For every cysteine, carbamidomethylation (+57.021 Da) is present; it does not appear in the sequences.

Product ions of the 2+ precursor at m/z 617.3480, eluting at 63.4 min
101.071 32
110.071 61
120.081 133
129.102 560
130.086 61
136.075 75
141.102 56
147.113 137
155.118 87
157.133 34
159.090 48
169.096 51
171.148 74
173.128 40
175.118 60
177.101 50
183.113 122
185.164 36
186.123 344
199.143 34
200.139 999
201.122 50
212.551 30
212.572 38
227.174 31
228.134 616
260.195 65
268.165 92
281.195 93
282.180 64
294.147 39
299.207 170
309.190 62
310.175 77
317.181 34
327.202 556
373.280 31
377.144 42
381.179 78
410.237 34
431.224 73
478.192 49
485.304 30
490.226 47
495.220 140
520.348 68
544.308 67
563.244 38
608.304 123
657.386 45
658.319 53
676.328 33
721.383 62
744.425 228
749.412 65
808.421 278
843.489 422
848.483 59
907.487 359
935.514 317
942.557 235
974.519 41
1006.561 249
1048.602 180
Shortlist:
- NLVVSLLNSM(+15.99)K: very strong
Mass error: +1.3 ppm | Bond coverage: 9 of 10 | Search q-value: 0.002 | Residues whose order the peaks leave open: N1-L2
Explained peaks: 200.139 is a2, 228.134 is b2, 129.102 is y1-H2O, 327.202 is b3, 843.489 is y8-CH4SO, 907.487 is y8, 808.421 is y7, 1006.561 is y9, 942.557 is y9-CH4SO, 744.425 is y7-CH4SO, 299.207 is a3, 495.220 is y4, 147.113 is y1, 608.304 is y5, 183.113 is SL-H2O internal, 381.179 is y3, 310.175 is b3-NH3, 171.148 is VV-CO internal, 431.224 is y4-CH4SO, 544.308 is y5-CH4SO, 309.190 is b3-H2O, 721.383 is y6, 130.086 is y1-NH3, 201.122 is SL internal, 478.192 is y4-NH3, 657.386 is y6-CH4SO, 173.128 is SL-CO internal, 294.147 is y2, 199.143 is VV internal, 317.181 is y3-CH4SO, 227.174 is LL internal

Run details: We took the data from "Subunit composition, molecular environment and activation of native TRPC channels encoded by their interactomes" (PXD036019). Species listed for the study: Mus musculus and Rattus norvegicus. The sample: material: brain plasma membrane-enriched fraction; genotype: TRPC1 knockout; treatment: affinity purification with anti-TRPC1 antibodies (1A+1B); extract: solubilised in ComplexioLyte CL-91. Protease used: trypsin.